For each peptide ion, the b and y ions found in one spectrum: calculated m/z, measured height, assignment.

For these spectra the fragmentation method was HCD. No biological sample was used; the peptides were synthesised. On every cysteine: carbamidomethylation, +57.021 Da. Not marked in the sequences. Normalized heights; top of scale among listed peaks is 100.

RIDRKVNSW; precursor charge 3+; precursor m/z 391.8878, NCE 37
205.0972 <81> = y1
270.1924 <16> = b2
271.1639 <49> = b4++
292.1292 <26> = y2
335.2114 <70> = b5++
384.7456 <31> = b6++
385.2194 <100> = b3
395.2219 <3> = y6++
441.7670 <99> = b7++
485.2831 <36> = b8++
541.3205 <30> = b4
669.4155 <3> = b5
882.5268 <4> = b7

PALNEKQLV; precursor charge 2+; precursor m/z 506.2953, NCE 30
118.0863 <62> = y1
169.0972 <100> = b2
231.1703 <47> = y2
282.1812 <29> = b3
391.2138 <34> = b7++
396.2242 <12> = b4
447.7558 <71> = b8++
487.3239 <12> = y4
525.2667 <26> = b5
616.3665 <12> = y5
653.3617 <41> = b6
730.4094 <32> = y6
781.4203 <41> = b7
843.4935 <49> = y7
894.5043 <15> = b8
914.5306 <29> = y8

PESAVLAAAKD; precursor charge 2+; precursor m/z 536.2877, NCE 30
227.1026 <100> = b2
262.1397 <48> = y2
314.1347 <34> = b3
333.1768 <23> = y3
385.1718 <32> = b4
404.2140 <24> = y4
469.7689 <3> = b10++
475.2511 <31> = y5
484.2402 <31> = b5
588.3351 <40> = y6
597.3243 <18> = b6
668.3614 <17> = b7
687.4036 <23> = y7
739.3985 <17> = b8
758.4407 <18> = y8
810.4356 <11> = b9
845.4727 <98> = y9
974.5153 <39> = y10

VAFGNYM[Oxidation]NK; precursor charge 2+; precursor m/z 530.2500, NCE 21
147.1128 <1> = y1
171.1128 <38> = b2
261.1557 <4> = y2
318.1812 <8> = b3
375.2027 <2> = b4
408.1911 <4> = y3
445.1973 <100> = y7++
480.7158 <14> = y8++
489.2456 <1> = b5
571.2545 <7> = y4
685.2974 <9> = y5
742.3188 <40> = y6
889.3873 <69> = y7
960.4244 <16> = y8

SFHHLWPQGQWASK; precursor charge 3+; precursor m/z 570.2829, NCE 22
234.1448 <2> = y2
235.1077 <2> = b2
404.6981 <34> = b6++
451.2299 <100> = y8++
453.2245 <7> = b7++
491.2613 <2> = y4
509.2256 <5> = b4
517.2538 <8> = b8++
544.2696 <7> = y9++
545.7645 <2> = b9++
622.3096 <16> = b5
669.3411 <2> = y11++
676.3413 <18> = y6
737.8705 <7> = y12++
804.3999 <6> = y7
808.3889 <35> = b6
901.4526 <34> = y8

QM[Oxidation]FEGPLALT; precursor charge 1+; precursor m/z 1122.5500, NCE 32
120.0655 <3> = y1
233.1496 <7> = y2
276.1013 <100> = b2
423.1697 <36> = b3
514.3235 <54> = y5
552.2123 <41> = b4
571.3450 <33> = y6
609.2337 <28> = b5
700.3876 <15> = y7
706.2865 <8> = b6
819.3705 <20> = b7
847.4560 <7> = y8
890.4077 <36> = b8
1003.4918 <16> = b9

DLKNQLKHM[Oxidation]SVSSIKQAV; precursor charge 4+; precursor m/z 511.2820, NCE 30
118.0863 <89> = y1
189.1234 <33> = y2
229.1183 <33> = b2
300.1610 <11> = b5++
375.5342 <22> = b9+++
404.5449 <67> = b10+++
416.2504 <22> = y8++
437.5677 <22> = b11+++
445.2769 <56> = y4
489.2800 <33> = b8++
558.3610 <22> = y5
562.7977 <22> = b9++
599.3148 <33> = b5
605.3366 <11> = y16+++
606.3137 <56> = b10++
618.6683 <11> = b16+++
642.3473 <33> = b17+++
645.3930 <33> = y6
655.8479 <33> = b11++
732.4250 <100> = y7
742.8799 <22> = b13++
799.4219 <22> = b14++

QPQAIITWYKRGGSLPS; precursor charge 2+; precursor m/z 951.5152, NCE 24
203.1026 <38> = y2
316.1867 <8> = y3
354.1772 <14> = b3
425.2143 <11> = b4
538.2984 <19> = b5
651.3824 <18> = b6
673.3628 <17> = y7
682.8697 <12> = y12++
793.9255 <10> = b14++
801.4577 <18> = y8
838.9596 <48> = y15++
850.4676 <100> = b15++
887.4860 <20> = y16++
898.9940 <28> = b16++
964.5211 <33> = y9
1150.6003 <22> = y10
1251.6481 <41> = y11
1364.7321 <40> = y12
1477.8162 <13> = y13